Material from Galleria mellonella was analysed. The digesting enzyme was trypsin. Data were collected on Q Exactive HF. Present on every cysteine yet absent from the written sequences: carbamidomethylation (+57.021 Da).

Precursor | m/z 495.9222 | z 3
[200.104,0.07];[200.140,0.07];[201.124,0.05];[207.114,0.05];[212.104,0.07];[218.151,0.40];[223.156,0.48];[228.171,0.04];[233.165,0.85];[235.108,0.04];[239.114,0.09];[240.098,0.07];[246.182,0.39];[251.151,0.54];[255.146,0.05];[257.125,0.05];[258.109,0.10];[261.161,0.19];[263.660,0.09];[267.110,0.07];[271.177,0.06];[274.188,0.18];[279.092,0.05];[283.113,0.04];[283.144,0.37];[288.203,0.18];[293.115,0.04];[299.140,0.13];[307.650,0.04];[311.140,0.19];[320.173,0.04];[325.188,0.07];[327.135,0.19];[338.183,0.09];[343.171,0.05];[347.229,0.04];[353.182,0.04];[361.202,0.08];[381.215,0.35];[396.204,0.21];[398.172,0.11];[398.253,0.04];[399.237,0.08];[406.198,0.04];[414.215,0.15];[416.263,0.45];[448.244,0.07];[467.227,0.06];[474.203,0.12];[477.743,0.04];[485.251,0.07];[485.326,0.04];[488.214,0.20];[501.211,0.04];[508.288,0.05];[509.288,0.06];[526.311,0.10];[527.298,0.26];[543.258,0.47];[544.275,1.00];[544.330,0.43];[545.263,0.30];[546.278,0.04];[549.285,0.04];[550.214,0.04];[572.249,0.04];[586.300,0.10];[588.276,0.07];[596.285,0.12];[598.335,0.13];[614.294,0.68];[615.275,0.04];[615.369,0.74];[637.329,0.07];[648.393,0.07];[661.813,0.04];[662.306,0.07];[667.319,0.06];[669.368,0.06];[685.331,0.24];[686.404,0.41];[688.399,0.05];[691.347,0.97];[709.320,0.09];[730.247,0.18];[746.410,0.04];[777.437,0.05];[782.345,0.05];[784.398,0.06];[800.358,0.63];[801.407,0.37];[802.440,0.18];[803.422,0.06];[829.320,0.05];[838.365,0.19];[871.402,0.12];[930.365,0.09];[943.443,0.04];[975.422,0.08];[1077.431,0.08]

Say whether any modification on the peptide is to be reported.
No modification to report.

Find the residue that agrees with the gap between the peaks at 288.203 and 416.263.
The distance between the peaks is 128.060, which fits the residue mass of glutamine (Q), 128.059.

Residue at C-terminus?
Arginine (R).

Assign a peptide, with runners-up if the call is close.
HIYEAADAAQQLR
Match probability: 0.99

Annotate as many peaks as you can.
200.104	int. AQ
223.156	a2
251.151	b2
257.125	int. QQ
258.109	int. AAD
271.177	y2-NH3
288.203	y2
293.115	int. YE
307.650	b5²⁺
343.171	b6²⁺
396.204	b3-H2O
398.253	y3-H2O
399.237	y3-NH3
406.198	int. IYE
414.215	b3
416.263	y3
526.311	y4-H2O
527.298	y4-NH3
543.258	b4
586.300	a5
596.285	b5-H2O
598.335	y5-NH3
614.294	b5
667.319	b6-H2O
669.368	y6-NH3
685.331	b6
686.404	y6
782.345	b7-H2O
784.398	y7-NH3
800.358	b7
871.402	b8

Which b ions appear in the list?
b2, b3, b4, b5, b6, b7 and b8.